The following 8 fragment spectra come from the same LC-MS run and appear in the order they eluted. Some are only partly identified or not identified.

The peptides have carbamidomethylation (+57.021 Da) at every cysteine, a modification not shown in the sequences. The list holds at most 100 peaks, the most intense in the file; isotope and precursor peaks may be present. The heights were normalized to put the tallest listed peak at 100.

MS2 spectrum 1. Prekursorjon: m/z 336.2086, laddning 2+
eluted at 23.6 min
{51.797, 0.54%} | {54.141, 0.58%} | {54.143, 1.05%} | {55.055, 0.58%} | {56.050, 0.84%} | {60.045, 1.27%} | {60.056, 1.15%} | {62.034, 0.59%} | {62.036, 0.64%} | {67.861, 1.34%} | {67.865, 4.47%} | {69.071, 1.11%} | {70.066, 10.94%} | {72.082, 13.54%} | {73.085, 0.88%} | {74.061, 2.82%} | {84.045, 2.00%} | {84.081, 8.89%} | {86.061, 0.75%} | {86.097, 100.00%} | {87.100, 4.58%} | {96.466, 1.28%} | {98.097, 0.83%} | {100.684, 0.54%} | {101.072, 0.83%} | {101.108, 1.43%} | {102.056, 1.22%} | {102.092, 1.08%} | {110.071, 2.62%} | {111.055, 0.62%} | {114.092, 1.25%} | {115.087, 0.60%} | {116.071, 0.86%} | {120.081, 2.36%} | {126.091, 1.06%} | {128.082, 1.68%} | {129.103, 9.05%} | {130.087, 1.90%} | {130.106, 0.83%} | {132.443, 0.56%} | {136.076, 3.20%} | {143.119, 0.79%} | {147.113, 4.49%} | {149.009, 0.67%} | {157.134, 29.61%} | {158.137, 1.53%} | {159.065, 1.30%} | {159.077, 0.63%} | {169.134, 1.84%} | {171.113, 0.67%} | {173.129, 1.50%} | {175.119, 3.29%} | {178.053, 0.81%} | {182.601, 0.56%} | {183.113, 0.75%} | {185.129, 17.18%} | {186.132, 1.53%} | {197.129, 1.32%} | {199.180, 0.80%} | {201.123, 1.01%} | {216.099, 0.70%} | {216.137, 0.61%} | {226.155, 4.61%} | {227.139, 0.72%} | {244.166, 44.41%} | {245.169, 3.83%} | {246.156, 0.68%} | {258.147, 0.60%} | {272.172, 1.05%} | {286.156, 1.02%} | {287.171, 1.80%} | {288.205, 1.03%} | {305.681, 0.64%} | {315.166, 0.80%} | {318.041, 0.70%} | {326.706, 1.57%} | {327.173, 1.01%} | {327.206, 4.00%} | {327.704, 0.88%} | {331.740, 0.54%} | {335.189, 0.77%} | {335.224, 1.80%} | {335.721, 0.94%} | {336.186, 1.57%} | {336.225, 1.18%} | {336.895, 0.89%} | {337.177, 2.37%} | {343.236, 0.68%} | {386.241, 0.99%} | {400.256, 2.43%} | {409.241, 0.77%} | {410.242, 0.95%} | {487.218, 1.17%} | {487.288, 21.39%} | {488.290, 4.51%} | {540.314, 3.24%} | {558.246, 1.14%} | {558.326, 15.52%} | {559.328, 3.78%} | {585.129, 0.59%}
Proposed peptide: LSGLGPK, uncertain
Precursor neutral mass: 670.403 Da
Identified fragments:
| m/z | ion |
|---|---|
| 60.045 | imm(S) |
| 70.066 | imm(P) |
| 84.081 | imm(K-NH3) |
| 86.097 | imm(L/I) |
| 87.100 | imm(L/I) M+1 |
| 101.108 | imm(K) |
| 129.103 | y1-H2O |
| 130.087 | y1-NH3 |
| 130.106 | y1-H2O M+1 |
| 143.119 | internal GL-CO |
| 147.113 | y1 |
| 171.113 | internal GL |
| 173.129 | a2 |
| 183.113 | b2-H2O |
| 201.123 | b2 |
| 226.155 | y2-H2O |
| 227.139 | y2-NH3 |
| 244.166 | y2 |
| 245.169 | y2 M+1 |
| 258.147 | b3 |
| 315.166 | internal SGLG |
| 327.206 | p-H2O++ |
| 327.704 | p-H2O++ M+1 |
| 410.242 | b5-H2O |
| 540.314 | y6-H2O |
| 558.326 | y6 |
| 559.328 | y6 M+1 |

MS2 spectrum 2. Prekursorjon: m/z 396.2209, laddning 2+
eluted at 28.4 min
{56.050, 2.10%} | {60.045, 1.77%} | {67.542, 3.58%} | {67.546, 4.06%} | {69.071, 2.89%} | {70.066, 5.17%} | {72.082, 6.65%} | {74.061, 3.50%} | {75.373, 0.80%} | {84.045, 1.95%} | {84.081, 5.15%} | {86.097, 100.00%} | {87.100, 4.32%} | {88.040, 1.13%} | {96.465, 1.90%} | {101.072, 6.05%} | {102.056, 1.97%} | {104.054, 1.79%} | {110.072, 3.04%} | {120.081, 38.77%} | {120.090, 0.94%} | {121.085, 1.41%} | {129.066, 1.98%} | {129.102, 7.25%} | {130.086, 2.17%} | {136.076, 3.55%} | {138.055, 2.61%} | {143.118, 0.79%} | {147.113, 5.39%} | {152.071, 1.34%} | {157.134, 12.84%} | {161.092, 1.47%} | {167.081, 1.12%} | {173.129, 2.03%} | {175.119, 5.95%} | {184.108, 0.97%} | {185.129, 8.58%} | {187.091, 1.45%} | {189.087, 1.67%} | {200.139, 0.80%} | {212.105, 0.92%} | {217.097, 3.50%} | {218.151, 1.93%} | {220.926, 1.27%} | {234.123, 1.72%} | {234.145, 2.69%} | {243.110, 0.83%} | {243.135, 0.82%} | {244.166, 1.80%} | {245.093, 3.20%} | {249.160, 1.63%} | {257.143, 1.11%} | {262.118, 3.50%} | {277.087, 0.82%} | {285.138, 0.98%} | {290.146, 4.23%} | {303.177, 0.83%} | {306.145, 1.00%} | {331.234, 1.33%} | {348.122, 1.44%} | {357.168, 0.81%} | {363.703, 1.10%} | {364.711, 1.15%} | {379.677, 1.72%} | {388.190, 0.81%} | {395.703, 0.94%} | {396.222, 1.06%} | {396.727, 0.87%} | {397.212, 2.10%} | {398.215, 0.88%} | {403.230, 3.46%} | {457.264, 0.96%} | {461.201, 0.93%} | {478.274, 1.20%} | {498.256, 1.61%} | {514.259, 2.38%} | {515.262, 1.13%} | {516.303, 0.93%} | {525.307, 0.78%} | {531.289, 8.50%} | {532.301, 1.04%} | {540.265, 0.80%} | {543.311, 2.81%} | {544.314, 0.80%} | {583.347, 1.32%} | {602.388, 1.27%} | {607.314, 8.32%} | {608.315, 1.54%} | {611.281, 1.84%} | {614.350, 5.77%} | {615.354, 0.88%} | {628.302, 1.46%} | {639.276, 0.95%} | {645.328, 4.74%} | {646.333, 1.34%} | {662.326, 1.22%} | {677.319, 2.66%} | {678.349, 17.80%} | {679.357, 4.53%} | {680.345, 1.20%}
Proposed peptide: IAEM(+15.99)LAK, probable
Calculated monoisotopic mass: 790.4259 Da | Share of listed intensity explained: 54% | Cleavages seen: 6 of 6 | Species: Pristionchus pacificus | Precursor neutral mass: 790.427 Da | Residues whose order the peaks leave open: none
Identified fragments:
| m/z | ion |
|---|---|
| 84.045 | imm(E-H2O) |
| 84.081 | imm(K-NH3) |
| 86.097 | imm(L/I) |
| 87.100 | imm(L/I) M+1 |
| 102.056 | imm(E) |
| 104.054 | imm(M) |
| 129.102 | y1-H2O |
| 130.086 | y1-NH3 |
| 147.113 | y1 |
| 157.134 | a2 |
| 185.129 | b2 |
| 200.139 | y2-H2O |
| 218.151 | y2 |
| 277.087 | internal EM(+15.99) |
| 331.234 | y3 |
| 348.122 | internal AEM(+15.99) |
| 396.222 | p++ |
| 396.727 | p++ M+1 |
| 397.212 | b4-CH4SO |
| 398.215 | b4-CH4SO M+1 |
| 478.274 | y4 |
| 543.311 | y5-CH4SO |
| 544.314 | y5-CH4SO M+1 |
| 607.314 | y5 |
| 608.315 | y5 M+1 |
| 614.350 | y6-CH4SO |
| 615.354 | y6-CH4SO M+1 |
| 645.328 | b6 |
| 646.333 | b6 M+1 |
| 678.349 | y6 |
| 679.357 | y6 M+1 |

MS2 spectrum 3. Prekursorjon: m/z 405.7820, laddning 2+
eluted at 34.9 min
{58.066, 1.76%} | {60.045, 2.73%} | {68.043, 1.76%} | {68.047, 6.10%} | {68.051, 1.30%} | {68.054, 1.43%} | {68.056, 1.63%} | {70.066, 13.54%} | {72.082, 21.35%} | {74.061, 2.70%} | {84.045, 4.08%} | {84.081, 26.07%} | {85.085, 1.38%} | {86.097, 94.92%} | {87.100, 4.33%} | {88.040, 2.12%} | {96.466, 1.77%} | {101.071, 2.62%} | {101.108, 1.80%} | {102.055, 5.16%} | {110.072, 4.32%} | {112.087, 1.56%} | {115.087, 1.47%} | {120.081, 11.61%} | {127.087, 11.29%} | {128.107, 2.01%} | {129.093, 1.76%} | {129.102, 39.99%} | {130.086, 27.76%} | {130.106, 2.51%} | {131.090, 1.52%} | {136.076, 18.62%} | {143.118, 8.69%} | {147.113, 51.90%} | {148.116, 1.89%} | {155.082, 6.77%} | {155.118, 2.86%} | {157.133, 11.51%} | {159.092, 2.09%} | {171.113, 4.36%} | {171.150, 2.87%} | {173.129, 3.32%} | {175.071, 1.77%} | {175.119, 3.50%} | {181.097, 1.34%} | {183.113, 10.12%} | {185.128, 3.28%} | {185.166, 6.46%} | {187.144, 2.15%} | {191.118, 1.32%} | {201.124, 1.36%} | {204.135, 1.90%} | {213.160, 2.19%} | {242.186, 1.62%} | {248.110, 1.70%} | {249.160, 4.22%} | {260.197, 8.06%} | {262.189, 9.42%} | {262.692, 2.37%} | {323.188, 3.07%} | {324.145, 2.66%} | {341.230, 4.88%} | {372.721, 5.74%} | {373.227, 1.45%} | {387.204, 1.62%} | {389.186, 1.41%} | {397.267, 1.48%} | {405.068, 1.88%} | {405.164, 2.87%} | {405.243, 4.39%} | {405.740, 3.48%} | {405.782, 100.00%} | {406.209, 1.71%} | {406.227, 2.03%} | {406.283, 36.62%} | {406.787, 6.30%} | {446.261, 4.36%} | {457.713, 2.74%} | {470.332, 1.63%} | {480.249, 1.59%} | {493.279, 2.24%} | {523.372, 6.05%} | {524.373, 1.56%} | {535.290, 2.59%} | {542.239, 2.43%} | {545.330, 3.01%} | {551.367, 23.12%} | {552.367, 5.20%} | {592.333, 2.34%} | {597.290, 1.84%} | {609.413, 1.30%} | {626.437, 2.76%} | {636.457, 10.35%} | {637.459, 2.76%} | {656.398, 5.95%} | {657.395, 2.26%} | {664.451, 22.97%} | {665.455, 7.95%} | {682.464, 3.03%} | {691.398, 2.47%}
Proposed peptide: no confident match
Precursor neutral mass: 809.549 Da

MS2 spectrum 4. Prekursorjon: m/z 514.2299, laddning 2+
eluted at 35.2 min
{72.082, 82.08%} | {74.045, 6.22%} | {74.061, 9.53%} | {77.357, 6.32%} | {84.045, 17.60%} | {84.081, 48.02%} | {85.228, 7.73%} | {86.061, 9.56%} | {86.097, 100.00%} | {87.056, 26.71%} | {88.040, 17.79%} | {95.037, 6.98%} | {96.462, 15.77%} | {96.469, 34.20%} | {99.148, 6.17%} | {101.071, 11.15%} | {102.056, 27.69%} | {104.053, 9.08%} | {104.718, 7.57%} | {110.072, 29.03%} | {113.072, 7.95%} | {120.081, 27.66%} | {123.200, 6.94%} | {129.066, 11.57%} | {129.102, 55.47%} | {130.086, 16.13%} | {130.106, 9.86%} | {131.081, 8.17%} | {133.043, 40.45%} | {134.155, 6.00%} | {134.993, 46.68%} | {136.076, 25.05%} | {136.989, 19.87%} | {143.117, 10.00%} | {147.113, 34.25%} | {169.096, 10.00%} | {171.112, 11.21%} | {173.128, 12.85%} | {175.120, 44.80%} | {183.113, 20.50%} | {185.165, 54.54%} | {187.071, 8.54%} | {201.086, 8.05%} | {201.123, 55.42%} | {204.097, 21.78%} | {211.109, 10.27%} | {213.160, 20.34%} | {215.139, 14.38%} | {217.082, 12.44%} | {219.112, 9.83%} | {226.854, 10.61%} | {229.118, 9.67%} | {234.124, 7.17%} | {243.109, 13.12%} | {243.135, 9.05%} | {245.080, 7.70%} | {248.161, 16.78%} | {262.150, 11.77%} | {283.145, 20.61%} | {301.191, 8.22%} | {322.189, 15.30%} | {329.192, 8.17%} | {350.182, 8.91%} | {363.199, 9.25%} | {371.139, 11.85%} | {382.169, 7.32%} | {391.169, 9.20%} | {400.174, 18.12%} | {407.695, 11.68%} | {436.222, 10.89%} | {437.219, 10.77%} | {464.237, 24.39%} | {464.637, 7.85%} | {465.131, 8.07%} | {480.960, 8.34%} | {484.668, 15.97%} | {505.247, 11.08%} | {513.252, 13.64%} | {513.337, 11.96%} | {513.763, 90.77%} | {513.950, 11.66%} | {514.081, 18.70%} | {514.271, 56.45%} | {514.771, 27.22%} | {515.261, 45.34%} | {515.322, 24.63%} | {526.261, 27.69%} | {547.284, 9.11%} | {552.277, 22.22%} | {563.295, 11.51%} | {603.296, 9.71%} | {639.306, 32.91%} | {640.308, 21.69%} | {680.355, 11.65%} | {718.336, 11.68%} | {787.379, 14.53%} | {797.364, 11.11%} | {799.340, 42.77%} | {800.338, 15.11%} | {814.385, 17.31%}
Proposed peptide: EVCSTEFR, favoured
Precursor neutral mass: 1026.445 Da
Identified fragments:
| m/z | ion |
|---|---|
| 72.082 | imm(V) |
| 74.061 | imm(T) |
| 84.045 | imm(E-H2O) |
| 102.056 | a1 |
| 120.081 | imm(F) |
| 133.043 | imm(C(cam)) |
| 175.120 | y1 |
| 201.123 | a2 |
| 211.109 | b2-H2O |
| 229.118 | b2 |
| 322.189 | y2 |
| 371.139 | b3-H2O |
| 391.169 | y6-H2O++ |
| 400.174 | y6++ |
| 552.277 | y4 |
| 639.306 | y5 |
| 640.308 | y5 M+1 |
| 799.340 | y6 |
| 800.338 | y6 M+1 |

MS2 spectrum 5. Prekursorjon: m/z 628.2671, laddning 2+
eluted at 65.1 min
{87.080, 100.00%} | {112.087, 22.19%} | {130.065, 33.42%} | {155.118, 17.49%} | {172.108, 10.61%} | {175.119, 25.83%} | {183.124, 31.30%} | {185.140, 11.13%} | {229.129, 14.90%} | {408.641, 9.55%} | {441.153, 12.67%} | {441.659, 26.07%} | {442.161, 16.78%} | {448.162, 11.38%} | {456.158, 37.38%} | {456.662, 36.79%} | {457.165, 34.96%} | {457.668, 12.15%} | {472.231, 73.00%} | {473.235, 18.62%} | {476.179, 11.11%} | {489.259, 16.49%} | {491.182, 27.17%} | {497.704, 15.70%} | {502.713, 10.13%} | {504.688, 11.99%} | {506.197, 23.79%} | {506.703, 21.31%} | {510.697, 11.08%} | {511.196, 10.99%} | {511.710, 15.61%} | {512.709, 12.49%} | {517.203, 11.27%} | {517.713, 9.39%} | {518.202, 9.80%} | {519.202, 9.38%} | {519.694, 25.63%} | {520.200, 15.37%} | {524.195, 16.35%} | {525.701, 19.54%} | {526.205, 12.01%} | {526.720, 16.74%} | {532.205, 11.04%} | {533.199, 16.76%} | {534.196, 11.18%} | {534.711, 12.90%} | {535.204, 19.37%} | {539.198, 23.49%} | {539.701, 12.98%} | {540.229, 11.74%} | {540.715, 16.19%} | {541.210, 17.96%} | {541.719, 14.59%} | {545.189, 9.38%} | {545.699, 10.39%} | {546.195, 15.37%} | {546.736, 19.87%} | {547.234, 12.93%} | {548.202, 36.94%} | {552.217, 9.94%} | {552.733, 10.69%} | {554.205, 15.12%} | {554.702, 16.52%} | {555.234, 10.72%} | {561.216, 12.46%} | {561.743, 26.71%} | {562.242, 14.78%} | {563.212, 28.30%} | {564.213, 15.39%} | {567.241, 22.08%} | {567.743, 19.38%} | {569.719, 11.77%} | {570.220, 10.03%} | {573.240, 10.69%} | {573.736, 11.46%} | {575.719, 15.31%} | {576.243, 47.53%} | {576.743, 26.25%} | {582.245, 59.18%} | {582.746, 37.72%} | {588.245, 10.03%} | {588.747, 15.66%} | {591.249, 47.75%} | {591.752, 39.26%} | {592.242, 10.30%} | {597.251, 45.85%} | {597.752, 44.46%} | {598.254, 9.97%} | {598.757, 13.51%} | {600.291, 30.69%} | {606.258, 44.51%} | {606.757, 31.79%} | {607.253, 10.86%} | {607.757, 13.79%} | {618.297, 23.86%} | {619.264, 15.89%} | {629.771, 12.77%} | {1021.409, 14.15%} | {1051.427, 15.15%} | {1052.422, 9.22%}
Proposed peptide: unknown
Precursor neutral mass: 1254.520 Da

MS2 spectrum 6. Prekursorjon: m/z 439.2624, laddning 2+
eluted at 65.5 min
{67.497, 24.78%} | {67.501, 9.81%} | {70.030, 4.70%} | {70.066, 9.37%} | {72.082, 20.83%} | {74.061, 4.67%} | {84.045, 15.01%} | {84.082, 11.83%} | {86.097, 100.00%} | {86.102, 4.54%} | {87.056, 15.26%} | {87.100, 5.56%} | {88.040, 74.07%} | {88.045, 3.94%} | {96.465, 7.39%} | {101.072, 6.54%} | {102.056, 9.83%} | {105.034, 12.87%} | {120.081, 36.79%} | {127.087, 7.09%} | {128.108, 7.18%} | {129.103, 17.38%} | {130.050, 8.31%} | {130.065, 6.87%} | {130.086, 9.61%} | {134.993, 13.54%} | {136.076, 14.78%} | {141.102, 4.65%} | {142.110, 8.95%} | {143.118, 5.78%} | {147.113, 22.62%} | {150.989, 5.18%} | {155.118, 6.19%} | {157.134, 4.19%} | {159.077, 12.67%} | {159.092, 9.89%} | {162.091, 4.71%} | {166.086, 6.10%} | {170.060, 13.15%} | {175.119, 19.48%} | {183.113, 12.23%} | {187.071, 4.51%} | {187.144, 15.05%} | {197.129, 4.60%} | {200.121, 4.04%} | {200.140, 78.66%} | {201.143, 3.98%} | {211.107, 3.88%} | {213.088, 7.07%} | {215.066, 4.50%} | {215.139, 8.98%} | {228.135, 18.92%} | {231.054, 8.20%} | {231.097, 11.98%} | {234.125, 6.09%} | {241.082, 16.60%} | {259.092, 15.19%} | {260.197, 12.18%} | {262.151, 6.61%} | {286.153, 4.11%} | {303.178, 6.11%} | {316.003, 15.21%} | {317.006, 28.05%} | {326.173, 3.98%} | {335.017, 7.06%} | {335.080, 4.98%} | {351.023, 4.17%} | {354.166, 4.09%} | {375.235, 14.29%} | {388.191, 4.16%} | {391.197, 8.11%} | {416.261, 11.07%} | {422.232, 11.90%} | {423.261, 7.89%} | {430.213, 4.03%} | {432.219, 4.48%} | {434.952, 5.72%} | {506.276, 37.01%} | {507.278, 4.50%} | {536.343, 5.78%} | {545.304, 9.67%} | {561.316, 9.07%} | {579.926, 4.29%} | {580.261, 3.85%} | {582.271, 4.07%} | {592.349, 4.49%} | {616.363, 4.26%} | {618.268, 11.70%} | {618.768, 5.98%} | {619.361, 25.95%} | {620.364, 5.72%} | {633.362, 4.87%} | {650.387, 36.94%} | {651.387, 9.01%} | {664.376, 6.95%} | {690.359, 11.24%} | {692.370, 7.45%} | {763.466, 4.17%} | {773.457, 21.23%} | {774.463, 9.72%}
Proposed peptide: NINLYLK, probable
Calculated monoisotopic mass: 876.5069 Da | Share of listed intensity explained: 32% | Cleavages seen: 6 of 6 | Species: Pristionchus pacificus | Precursor neutral mass: 876.510 Da | Residues whose order the peaks leave open: none
Identified fragments:
| m/z | ion |
|---|---|
| 84.082 | imm(K-NH3) |
| 86.097 | imm(L/I) |
| 87.056 | a1 |
| 87.100 | imm(L/I) M+1 |
| 129.103 | y1-H2O |
| 130.086 | y1-NH3 |
| 136.076 | imm(Y) |
| 147.113 | y1 |
| 200.140 | a2 |
| 201.143 | a2 M+1 |
| 211.107 | b2-NH3 |
| 228.135 | b2 |
| 260.197 | y2 |
| 391.197 | internal NLY |
| 423.261 | y3 |
| 536.343 | y4 |
| 633.362 | y5-NH3 |
| 650.387 | y5 |
| 651.387 | y5 M+1 |
| 763.466 | y6 |

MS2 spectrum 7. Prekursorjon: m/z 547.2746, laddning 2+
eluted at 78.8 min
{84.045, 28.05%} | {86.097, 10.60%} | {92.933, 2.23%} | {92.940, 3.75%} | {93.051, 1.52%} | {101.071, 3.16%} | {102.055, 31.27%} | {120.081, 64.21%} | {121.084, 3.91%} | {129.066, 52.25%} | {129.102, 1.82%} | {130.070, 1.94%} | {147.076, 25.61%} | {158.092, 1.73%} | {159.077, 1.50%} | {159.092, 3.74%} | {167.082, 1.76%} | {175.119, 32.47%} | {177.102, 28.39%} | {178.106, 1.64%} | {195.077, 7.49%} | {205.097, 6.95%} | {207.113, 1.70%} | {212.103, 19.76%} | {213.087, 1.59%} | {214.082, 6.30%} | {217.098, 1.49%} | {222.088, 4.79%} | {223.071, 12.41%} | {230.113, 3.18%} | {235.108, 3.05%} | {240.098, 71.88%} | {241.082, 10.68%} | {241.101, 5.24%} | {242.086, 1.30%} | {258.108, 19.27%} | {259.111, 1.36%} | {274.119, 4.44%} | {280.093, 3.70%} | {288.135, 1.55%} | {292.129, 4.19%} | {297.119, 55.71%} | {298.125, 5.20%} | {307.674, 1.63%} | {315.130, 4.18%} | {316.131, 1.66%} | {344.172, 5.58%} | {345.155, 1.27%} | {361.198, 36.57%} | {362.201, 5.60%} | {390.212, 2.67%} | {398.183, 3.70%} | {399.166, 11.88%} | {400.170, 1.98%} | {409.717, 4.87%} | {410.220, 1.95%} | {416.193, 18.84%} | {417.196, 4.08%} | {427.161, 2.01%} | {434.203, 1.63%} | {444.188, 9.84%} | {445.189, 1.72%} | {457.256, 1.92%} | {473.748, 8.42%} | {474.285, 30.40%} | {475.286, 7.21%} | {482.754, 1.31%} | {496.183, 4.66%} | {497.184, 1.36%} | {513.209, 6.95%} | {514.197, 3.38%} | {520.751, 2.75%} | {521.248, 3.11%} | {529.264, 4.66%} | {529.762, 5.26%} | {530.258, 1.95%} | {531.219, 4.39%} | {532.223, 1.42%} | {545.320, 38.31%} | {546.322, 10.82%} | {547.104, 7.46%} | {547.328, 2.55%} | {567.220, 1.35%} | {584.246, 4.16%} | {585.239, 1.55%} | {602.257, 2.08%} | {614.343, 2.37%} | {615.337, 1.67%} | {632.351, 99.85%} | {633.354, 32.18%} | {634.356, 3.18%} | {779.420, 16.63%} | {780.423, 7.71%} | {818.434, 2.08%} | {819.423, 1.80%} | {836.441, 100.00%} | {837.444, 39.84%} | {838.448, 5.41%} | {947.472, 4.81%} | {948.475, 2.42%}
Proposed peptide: EQGFSALWR, secure
Calculated monoisotopic mass: 1092.5352 Da | Share of listed intensity explained: 79% | Cleavages seen: 8 of 8 | Precursor neutral mass: 1092.535 Da | Residues whose order the peaks leave open: none
Identified fragments:
| m/z | ion |
|---|---|
| 84.045 | imm(E-H2O) |
| 86.097 | imm(L/I) |
| 101.071 | imm(Q) |
| 102.055 | a1 |
| 120.081 | imm(F) |
| 121.084 | imm(F) M+1 |
| 158.092 | y1-NH3 |
| 159.077 | internal SA |
| 159.092 | imm(W) |
| 175.119 | y1 |
| 177.102 | internal GF-CO |
| 178.106 | internal GF-CO M+1 |
| 205.097 | internal GF |
| 207.113 | internal FS-CO |
| 217.098 | internal FS-H2O |
| 230.113 | a2 |
| 235.108 | internal FS |
| 240.098 | b2-H2O |
| 241.082 | b2-NH3 |
| 241.101 | b2-H2O M+1 |
| 242.086 | b2-NH3 M+1 |
| 258.108 | b2 |
| 259.111 | b2 M+1 |
| 274.119 | internal GFS-H2O |
| 292.129 | internal GFS |
| 297.119 | b3-H2O |
| 298.125 | b3-H2O M+1 |
| 307.674 | y5-H2O++ |
| 315.130 | b3 |
| 316.131 | b3 M+1 |
| 344.172 | y2-NH3 |
| 361.198 | y2 |
| 362.201 | y2 M+1 |
| 390.212 | y6++ |
| 409.717 | y7-H2O++ |
| 410.220 | y7-H2O++ M+1 |
| 444.188 | b4-H2O |
| 445.189 | b4-H2O M+1 |
| 457.256 | y3-NH3 |
| 473.748 | y8-H2O++ |
| 474.285 | y3 |
| 475.286 | y3 M+1 |
| 482.754 | y8++ |
| 531.219 | b5-H2O |
| 532.223 | b5-H2O M+1 |
| 545.320 | y4 |
| 546.322 | y4 M+1 |
| 547.328 | y4 M+2 |
| 602.257 | b6-H2O |
| 614.343 | y5-H2O |
| 632.351 | y5 |
| 633.354 | y5 M+1 |
| 634.356 | y5 M+2 |
| 779.420 | y6 |
| 780.423 | y6 M+1 |
| 818.434 | y7-H2O |
| 836.441 | y7 |
| 837.444 | y7 M+1 |
| 838.448 | y7 M+2 |
| 947.472 | y8-NH3 |
| 948.475 | y8-NH3 M+1 |

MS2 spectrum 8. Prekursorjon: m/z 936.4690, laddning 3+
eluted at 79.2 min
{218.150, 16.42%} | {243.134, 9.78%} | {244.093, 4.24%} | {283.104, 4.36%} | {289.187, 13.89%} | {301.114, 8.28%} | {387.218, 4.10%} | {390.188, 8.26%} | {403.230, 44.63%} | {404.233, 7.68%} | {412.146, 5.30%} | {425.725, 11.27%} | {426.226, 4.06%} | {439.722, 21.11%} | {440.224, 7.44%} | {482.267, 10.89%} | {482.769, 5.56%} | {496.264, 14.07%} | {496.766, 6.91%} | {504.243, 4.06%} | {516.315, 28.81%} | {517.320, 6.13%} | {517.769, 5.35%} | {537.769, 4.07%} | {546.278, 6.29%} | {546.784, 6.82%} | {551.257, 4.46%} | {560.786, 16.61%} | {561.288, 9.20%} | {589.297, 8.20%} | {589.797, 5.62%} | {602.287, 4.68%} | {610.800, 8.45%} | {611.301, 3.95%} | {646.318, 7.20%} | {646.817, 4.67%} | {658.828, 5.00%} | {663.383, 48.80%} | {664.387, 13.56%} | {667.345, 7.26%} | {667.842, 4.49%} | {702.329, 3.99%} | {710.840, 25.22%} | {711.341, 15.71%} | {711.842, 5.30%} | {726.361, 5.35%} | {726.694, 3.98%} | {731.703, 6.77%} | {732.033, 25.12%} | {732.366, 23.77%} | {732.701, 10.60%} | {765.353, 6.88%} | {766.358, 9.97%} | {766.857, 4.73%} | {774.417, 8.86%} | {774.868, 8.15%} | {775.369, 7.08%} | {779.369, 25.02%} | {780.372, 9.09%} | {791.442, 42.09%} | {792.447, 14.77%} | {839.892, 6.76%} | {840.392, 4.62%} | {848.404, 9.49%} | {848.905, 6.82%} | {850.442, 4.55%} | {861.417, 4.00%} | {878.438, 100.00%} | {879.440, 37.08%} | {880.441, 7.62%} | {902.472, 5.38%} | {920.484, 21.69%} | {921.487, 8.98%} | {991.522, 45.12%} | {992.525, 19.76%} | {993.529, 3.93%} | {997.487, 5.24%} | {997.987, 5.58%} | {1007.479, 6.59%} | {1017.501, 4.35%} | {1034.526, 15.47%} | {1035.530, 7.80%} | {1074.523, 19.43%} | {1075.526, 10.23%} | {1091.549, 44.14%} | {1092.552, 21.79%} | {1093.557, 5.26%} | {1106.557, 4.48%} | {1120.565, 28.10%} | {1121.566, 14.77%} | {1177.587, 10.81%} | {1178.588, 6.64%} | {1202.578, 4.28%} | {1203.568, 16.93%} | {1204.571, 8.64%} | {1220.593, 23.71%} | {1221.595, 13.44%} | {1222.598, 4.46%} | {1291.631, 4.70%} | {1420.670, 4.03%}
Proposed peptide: unassigned
Precursor neutral mass: 2806.385 Da

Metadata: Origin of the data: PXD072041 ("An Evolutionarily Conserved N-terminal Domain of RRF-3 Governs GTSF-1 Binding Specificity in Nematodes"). Organisms in this study: Caenorhabditis briggsae and Pristionchus pacificus. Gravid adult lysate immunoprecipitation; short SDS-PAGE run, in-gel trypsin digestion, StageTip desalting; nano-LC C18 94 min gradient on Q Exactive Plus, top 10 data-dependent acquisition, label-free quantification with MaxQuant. Experimental condition: material: whole animals (gravid adults); genotype: wild type; treatment: IgG control (rabbit IgG); time: adult; extract: immunoprecipitation. The digesting enzyme was trypsin. Instrument: Q Exactive Plus, HCD.